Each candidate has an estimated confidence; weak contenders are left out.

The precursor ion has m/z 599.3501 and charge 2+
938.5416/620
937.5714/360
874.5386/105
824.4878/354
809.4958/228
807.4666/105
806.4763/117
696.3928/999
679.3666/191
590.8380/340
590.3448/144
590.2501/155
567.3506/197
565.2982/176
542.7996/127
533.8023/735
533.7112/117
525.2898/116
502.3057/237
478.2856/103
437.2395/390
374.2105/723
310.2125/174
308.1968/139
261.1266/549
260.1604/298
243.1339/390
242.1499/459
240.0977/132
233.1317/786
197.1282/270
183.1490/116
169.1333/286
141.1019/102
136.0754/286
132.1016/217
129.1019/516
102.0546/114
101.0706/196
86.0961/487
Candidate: M[Oxidation]LLKPPLEQL
P(correct): 99%
Also possible: none close
Theoretical neutral mass: 1196.6839 Da
Error: +1.5 ppm
Explained intensity: 84%
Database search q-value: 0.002
Protein: EKC/KEOPS complex subunit TP53RK (TP53RK, Q96S44)
Protein positions: 168-177
Order not fixed by the main ion series: M1-L2, P5-L7
Labelled peaks: immonium L/I at 86.10, immonium Q at 101.07, immonium E at 102.05, y1 at 132.10, b2-64 at 197.13, a2 at 233.13, y2-18 at 242.15, y2-17 at 243.13, y2 at 260.16, b2 at 261.13, internal PPL at 308.20, b3-64 at 310.21, b3 at 374.21, internal PPLE at 437.24, b4 at 502.31, b9-17^2 at 525.29, b9^2 at 533.80, internal PPLEQ at 565.30, prec-64^2 at 567.35, prec-18^2 at 590.34, prec-17^2 at 590.84, y6-17 at 679.37, y6 at 696.39, y7-18 at 806.48, y7-17 at 807.47, b7 at 809.50, y7 at 824.49, b8-64 at 874.54, y8 at 937.57, b8 at 938.54

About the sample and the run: The origin of the sample is Homo sapiens. Experimental condition: run type: fraction series; strain: SK-N-MC expressing HLA-A*02:01; material: cells; health: Ewing sarcoma; treatment: interferon gamma; dose: 100 IU/mL; time: 24 h; extract: HLA class I peptides (bb7.2 immunoprecipitation); fraction: 9. No protease was added before measurement. Peptides were fragmented with HCD and the spectra were recorded on Orbitrap Fusion.